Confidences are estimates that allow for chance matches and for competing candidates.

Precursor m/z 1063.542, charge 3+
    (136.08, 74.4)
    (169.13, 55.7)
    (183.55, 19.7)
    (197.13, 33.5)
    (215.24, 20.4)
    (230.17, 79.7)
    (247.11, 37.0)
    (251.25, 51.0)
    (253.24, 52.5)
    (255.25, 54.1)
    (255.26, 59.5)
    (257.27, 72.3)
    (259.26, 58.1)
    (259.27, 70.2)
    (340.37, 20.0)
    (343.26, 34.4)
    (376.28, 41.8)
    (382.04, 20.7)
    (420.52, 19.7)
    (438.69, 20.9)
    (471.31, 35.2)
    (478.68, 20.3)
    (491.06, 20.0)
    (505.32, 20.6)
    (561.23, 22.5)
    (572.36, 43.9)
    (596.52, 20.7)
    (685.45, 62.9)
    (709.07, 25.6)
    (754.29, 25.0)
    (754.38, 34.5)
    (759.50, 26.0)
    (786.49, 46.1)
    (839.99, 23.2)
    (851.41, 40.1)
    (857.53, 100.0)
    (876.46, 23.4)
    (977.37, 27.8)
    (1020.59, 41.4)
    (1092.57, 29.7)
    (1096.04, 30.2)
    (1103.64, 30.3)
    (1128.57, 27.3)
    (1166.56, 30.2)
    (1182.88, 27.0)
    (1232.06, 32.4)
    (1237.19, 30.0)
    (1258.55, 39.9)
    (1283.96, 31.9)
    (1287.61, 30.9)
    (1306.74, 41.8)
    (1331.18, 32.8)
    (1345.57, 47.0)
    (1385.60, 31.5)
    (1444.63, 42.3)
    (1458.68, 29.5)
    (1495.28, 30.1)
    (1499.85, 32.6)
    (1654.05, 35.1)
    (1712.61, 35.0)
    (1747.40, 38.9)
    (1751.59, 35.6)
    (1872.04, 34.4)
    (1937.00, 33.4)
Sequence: [TMT6plex]-IQTITAYTAVNEPVLSYEDGC[Carbamidomethyl]EEK[TMT6plex] 0.98
Modifications: a TMT 6/10/11-plex tag on the N-terminus, carbamidomethylation on C21 and a TMT 6/10/11-plex tag on K24
Molecular formula: C134[13C]8H224N30[15N]2O48S
Share of listed intensity explained: 33%
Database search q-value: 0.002
Protein match: Multifunctional fusion protein (MGAL_10B087432, A0A8B6HF71)
Position in protein: 30-53
Taxon: Mytilus galloprovincialis
Precursor neutral mass: 3187.604 Da
Termini: one end was not made by the enzyme
Stretches of unproven order: T8-V14, Y17-D19, G20-E22
Annotated peaks: imm(Y) at 136.08, tag ion at 230.17, b1 at 343.26, y1 at 376.28, b2 at 471.31, y2 at 505.32, b3 at 572.36, b4 at 685.45, b5 at 786.49, y5 at 851.41, b6 at 857.53, b7 at 1020.59, b8-18 at 1103.64, y18^2+ at 1166.56, y8 at 1258.55, y9 at 1345.57, y10 at 1458.68

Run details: This one is from Mytilus galloprovincialis. The sample: material: oocytes; multiplexed conditions: seawater control, DMSO 1.5 M, ethylene glycol 1.5 M, each cryoprotectant with flash freezing or monitored slow freezing; fraction: 4. Enzymatic digestion was performed using trypsin. The instrument in this experiment was LTQ Orbitrap Elite.